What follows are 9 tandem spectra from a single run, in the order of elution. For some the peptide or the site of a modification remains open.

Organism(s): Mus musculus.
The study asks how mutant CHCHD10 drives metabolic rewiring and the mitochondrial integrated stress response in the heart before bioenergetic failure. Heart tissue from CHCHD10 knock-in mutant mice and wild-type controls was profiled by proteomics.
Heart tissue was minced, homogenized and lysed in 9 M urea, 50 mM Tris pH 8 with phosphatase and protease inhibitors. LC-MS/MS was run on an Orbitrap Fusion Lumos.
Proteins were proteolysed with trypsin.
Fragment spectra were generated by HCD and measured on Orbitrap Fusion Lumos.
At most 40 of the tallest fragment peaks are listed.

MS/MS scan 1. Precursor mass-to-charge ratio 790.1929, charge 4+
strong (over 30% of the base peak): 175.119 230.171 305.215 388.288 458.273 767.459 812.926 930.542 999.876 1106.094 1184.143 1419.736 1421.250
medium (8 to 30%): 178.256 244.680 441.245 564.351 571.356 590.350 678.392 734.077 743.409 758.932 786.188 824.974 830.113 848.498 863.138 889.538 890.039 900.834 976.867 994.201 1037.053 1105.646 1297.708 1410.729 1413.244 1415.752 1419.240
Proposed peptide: K(+304.21)MNLGVGAYRDDNGK(+304.21)PYVLPSVR
Confidence in the match: very strong, 98%
Elemental formula: C128[13C]14H231N35[15N]4O39S
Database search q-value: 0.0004
Protein match: Aspartate aminotransferase, mitochondrial (Got2, P05202)
Protein positions: 59-81
Neutral mass: 3156.742 Da
Order not fixed by the main ion series: K1-M2, G7-D11, N13-K15, P16-Y17, P20-V22
Peak identities: y1 at 175.119; tag ion at 305.215; y4-NH3 at 441.245; y4 at 458.273; b2 at 564.351; y5 at 571.356; b3 at 678.392; b15+++ at 743.409; y11++ at 767.459; b12++ at 812.926; y12++ at 824.974; b17+++ at 830.113; b5 at 848.498; b18+++ at 863.138; b19+++ at 900.834; y8 at 930.542; y17++ at 1106.094; y19++ at 1184.143; y21++ at 1297.708

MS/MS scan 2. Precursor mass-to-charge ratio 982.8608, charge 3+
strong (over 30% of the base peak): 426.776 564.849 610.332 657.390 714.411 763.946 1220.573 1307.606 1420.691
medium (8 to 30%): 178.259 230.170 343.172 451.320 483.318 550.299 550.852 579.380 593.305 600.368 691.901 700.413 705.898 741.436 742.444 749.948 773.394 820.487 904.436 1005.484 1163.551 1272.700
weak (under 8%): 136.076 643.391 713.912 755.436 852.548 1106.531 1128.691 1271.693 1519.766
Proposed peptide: (+304.21)-K(+304.21)DLYANNVLSGGTTMYPGIAD(-18.01)R
Confidence in the match: moderate, 80%
Also possible: other - very weak, 20%
Neutral mass: 2945.561 Da
Peak identities: imm(Y) at 136.076; y3 at 343.172; b2++ at 426.776; b3++ at 483.318; b4++ at 564.849; y6-NH3 at 593.305; b5++ at 600.368; y6 at 610.332; b6++ at 657.390; b7-NH3++ at 705.898; b7++ at 714.411; b8-NH3++ at 755.436; b8++ at 763.946; y7 at 773.394; b9++ at 820.487; b2 at 852.548; y8 at 904.436; y9 at 1005.484; y10 at 1106.531; b4 at 1128.691; y11 at 1163.551; y12 at 1220.573; y13 at 1307.606; y14 at 1420.691; y15 at 1519.766

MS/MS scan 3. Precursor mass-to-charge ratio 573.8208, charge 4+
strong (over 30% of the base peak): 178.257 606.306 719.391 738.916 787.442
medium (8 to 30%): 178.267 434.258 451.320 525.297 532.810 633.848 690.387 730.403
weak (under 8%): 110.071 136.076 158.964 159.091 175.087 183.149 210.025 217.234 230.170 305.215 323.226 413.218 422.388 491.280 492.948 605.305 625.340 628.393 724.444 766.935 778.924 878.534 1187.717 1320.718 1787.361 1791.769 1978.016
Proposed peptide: (+304.21)-EGDLPPLW(+15.99)WHIVTRPR
Confidence in the match: moderate, 70%
Also possible: other - very weak, 30%
Neutral mass: 2291.254 Da
Peak identities: imm(H) at 110.071; imm(W) at 159.091; tag ion at 305.215; int. PLW(+15.99) at 413.218; b1 at 434.258; b2 at 491.280; y11+++ at 492.948; y12+++ at 525.297; y8++ at 532.810; b3 at 606.306; y9-NH3++ at 625.340; y5 at 628.393; y9++ at 633.848; y10++ at 690.387; b4 at 719.391; y6-NH3 at 724.444; y11-NH3++ at 730.403; y11++ at 738.916; y12-NH3++ at 778.924; y12++ at 787.442; y7 at 878.534

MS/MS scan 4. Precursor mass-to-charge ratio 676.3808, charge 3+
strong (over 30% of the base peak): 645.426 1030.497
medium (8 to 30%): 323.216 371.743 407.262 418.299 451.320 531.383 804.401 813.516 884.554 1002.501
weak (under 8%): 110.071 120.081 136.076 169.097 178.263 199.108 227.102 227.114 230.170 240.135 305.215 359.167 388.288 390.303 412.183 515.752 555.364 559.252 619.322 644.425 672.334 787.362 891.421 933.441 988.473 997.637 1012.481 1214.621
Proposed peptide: (+304.21)-ILNPAAIPEGQFIDS(-18.01)R
Confidence in the match: moderate, 80%
Also possible: (+304.21)-ILNPAAIPEGQFID(-18.01)SR - very weak, 10%
Positional isomers that this scan does not fully resolve.
Neutral mass: 2026.121 Da
Peak identities under the best match: imm(F) at 120.081; int. PA at 169.097; int. PE-CO at 199.108; int. PE at 227.102; y2-NH3 at 227.114; int. PAA at 240.135; tag ion at 305.215; y3 at 359.167; a1 at 390.303; int. PEGQ at 412.183; b1 at 418.299; y9++ at 515.752; b2 at 531.383; int. PEGQF at 559.252; y5 at 619.322; b3 at 645.426; int. PEGQFI at 672.334; y7 at 804.401; b5 at 813.516; b6 at 884.554; y8 at 933.441; b7 at 997.637; y9-H2O at 1012.481; y9 at 1030.497; y11 at 1214.621

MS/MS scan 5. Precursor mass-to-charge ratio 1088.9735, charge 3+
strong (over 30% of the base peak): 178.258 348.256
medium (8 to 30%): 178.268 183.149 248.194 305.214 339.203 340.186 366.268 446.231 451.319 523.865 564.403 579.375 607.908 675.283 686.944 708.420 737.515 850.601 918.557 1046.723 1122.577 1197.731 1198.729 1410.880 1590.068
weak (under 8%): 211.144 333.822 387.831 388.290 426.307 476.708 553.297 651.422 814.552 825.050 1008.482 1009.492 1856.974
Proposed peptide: (+304.21)-K(+304.21)LPVPASAPLETASFDLPIEQK(+304.21) picked at isotope +1
Confidence in the match: strong, 90%
Elemental formula: C132[13C]21H250N28[15N]6O42
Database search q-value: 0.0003
Protein match: Cardiomyopathy-associated protein 5 (Cmya5, Q70KF4)
Protein positions: 1742-1763
Neutral mass: 3263.899 Da (M+1 peak)
Order not fixed by the main ion series: P3-V4, P5-A6, P9-L17, P18-I19
Peak identities: tag ion at 305.214; int. PLE at 340.186; y1 at 451.319; b4++ at 523.865; y2 at 579.375; b6++ at 607.908; b7++ at 651.422; b8++ at 686.944; y3 at 708.420; b1 at 737.515; b2 at 850.601; y5 at 918.557; b4 at 1046.723

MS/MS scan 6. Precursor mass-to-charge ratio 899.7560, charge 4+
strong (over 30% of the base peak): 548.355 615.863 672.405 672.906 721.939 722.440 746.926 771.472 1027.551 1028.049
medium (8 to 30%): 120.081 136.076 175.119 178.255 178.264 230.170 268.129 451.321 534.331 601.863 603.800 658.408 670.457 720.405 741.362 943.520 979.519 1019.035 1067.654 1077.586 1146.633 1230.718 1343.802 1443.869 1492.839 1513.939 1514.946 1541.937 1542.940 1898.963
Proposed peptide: unknown
Neutral mass: 3594.995 Da

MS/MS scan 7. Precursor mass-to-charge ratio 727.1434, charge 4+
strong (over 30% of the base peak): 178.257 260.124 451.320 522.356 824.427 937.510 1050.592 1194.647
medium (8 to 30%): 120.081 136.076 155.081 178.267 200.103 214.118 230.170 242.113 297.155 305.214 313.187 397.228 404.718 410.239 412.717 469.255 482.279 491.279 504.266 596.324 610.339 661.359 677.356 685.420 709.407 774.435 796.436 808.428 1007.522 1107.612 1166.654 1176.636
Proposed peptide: (+304.21)-NNQFQALLQYADPVNAQYAK(+304.21) picked at isotope +1
Confidence in the match: moderate, 80%
Also possible: (+304.21)-NNQFQALLQYADPVN(+0.98)AQYAK(+304.21) - very weak, 5%; other - very weak, 15%
A deamidated peptide is hard to tell from a heavier isotope of the unmodified one.
Protein match: Polypyrimidine tract-binding protein 3 (Ptbp3, Q8BHD7)
Protein positions: 188-207
Neutral mass: 2904.544 Da (M+1 peak)
Peak identities under the best match: imm(F) at 120.081; imm(Y) at 136.076; tag ion at 305.214; int. QAL at 313.187; y1 at 451.320; y2 at 522.356; b3 at 661.359; y3 at 685.420; b4 at 808.428; b6 at 1007.522

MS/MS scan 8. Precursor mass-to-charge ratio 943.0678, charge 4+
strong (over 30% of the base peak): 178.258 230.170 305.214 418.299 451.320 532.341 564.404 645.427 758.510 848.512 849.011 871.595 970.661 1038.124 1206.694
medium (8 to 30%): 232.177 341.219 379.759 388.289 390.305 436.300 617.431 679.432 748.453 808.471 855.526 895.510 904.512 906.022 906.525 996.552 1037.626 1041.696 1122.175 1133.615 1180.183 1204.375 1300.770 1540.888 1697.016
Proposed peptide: (+304.21)-LNIIIVAEGAIDK(+304.21)N(+0.98)GK(+304.21)PITSEDIK(+304.21)
Confidence in the match: very strong, 99%
Elemental formula: C145[13C]28H294N32[15N]8O50
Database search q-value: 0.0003
Protein match: ATP-dependent 6-phosphofructokinase, muscle type (Pfkm, P47857)
Protein positions: 257-280
Neutral mass: 3768.242 Da
Order not fixed by the main ion series: E8-D12, G15-K16, P17-I18
Peak identities: tag ion at 305.214; int. NII at 341.219; a1 at 390.305; b1 at 418.299; y1 at 451.320; b2 at 532.341; y2 at 564.404; a3 at 617.431; b3 at 645.427; y3 at 679.432; y12+++ at 748.453; b4 at 758.510; y4 at 808.471; y10++ at 848.512; y10++ M+1 at 849.011; b5 at 871.595; y5 at 895.510; y11++ at 906.022; y11++ M+1 at 906.525; b6 at 970.661; y6 at 996.552; b14++ at 1037.626; b14++ M+1 at 1038.124; b7 at 1041.696; y12++ at 1122.175; y8 at 1206.694

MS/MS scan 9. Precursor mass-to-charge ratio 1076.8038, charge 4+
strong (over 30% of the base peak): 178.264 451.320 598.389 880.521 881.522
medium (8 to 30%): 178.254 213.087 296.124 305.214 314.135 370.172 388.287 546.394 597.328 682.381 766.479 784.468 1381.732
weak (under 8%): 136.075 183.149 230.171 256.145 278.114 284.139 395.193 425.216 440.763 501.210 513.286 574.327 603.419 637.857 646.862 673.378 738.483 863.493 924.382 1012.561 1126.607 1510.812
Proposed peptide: (+304.21)-KIGYNPDTVAFVPISGWNGDNMLEPSANMPWFK(+304.21)
Confidence in the match: moderate, 75%
Also possible: K(+304.21)IGYNPDTVAFVPISGWNGDNMLEPSANMPWFK(+304.21) - very weak, 10%
Positional isomers that this scan does not fully resolve.
Protein match: Elongation factor 1-alpha 1 (Eef1a1, P10126)
Protein positions: 180-212
Neutral mass: 4303.186 Da
Peak identities under the best match: imm(Y) at 136.075; int. PD at 213.087; int. PW-CO at 256.145; int. YN at 278.114; int. PW at 284.139; int. PDT-H2O at 296.124; tag ion at 305.214; int. PDT at 314.135; int. PSAN at 370.172; b5++ at 440.763; y1 at 451.320; int. PSANM at 501.210; b2 at 546.394; b8++ at 597.328; y2 at 598.389; b3 at 603.419; b9-H2O++ at 637.857; b9++ at 646.862; b10-H2O++ at 673.378; b10++ at 682.381; a4 at 738.483; b4 at 766.479; y3 at 784.468; b5-NH3 at 863.493; b5 at 880.521; y4 at 881.522; y5 at 1012.561; y6 at 1126.607; y9 at 1381.732; b11 at 1510.812